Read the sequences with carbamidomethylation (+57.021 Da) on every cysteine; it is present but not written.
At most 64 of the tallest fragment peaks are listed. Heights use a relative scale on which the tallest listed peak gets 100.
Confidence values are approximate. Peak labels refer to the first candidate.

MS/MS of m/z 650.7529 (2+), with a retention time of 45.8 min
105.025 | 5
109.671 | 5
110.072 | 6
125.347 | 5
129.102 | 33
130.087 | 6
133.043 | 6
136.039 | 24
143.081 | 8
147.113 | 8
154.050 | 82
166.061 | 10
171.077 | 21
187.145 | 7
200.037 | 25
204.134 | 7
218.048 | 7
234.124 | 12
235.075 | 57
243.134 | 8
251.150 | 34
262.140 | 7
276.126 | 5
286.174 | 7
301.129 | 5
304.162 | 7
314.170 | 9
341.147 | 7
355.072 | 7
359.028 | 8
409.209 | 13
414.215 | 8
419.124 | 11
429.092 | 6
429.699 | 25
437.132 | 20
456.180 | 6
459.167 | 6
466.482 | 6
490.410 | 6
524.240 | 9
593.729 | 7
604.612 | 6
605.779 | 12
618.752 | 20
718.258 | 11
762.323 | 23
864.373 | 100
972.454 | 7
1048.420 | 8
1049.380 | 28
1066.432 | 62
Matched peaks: 864.373 y7, 1066.432 y9, 235.075 b2, 129.102 y1-18, 171.077 b2-64, 618.752 prec-64^2+, 437.132 b4, 409.209 y3, 419.124 b4-18, 524.240 y4, 1048.420 y9-18, 147.113 y1, 341.147 int(PDQ), 262.140 y2, 130.087 y1-17
Likeliest peptide: SM(+15.99)SDPDQDFDK, secure
Molecular formula: C52H77N13O24S; Theoretical neutral mass: 1299.4925 Da; Mass error: -1.0 ppm; Intensity explained: 45%; Bonds covered: 6 of 10; Neutral mass: 1299.491 Da; Order not shown by the fragments: S1-M2, S3-D4, P5-Q7

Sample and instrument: The sample under study is from Homo sapiens. Experimental condition: material: colorectal tissue, microdissected cells (FFPE); clinical group: adenoma. Cleaved with trypsin. Method used for fragmentation: HCD.